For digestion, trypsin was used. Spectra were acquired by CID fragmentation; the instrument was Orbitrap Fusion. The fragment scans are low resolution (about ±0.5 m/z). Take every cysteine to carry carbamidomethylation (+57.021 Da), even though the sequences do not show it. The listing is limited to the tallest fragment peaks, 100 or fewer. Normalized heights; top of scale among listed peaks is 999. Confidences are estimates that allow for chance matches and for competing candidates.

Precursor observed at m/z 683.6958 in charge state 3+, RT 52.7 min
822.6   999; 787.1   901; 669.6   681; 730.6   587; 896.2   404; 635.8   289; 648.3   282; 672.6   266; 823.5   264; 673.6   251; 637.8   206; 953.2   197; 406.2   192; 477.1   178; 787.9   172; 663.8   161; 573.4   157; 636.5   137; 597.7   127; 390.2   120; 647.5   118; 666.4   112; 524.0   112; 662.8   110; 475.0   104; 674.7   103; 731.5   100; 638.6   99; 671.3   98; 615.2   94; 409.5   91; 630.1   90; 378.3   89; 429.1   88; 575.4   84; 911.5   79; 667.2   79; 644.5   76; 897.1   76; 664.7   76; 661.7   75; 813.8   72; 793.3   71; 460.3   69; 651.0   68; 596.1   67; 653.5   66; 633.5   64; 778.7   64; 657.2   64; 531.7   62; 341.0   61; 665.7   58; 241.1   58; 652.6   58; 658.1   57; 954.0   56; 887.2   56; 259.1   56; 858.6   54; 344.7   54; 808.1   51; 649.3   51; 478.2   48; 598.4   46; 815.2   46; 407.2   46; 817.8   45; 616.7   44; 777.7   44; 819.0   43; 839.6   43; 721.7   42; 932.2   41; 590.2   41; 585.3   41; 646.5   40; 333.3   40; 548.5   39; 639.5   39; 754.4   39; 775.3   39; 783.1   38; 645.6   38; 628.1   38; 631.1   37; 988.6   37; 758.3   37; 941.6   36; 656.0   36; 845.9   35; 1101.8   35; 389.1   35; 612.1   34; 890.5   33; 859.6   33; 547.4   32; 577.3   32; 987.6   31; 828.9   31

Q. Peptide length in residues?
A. Residues: 19.

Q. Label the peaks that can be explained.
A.
259.1 → b2
333.3 → y3
378.3 → a3
390.2 → y4
406.2 → b3
407.2 → b3 isotope
477.1 → b4
478.2 → b4 isotope
524.0 → y10^2
573.4 → y11^2
575.4 → y6
590.2 → b5
597.7 → y17^3
637.8 → y12^2
671.3 → y7-NH3
730.6 → y14^2
775.3 → b7
787.1 → y15^2
822.6 → y16^2
890.5 → y9
896.2 → y17^2

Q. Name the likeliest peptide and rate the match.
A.
* (ac)-TDFALNAEVRSDLGKGASR | 99%